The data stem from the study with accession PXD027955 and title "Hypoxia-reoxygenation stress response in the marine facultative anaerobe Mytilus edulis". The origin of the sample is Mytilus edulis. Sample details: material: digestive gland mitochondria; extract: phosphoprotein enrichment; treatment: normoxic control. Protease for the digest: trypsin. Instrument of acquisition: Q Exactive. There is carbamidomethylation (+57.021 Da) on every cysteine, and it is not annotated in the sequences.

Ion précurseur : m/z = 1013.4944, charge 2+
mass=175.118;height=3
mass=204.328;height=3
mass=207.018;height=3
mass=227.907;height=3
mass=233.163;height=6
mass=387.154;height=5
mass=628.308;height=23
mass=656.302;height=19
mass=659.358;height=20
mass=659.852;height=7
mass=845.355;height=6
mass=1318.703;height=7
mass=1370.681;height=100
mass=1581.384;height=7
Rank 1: FLEEHPGGEEVLLEQSGR
Confidence: toss-up
Observed mass: 2024.974 Da
Matched peaks: y13 (1370.68) | y12-H2O^2 (628.31) | b5 (656.30) | a2 (233.16) | y1 (175.12)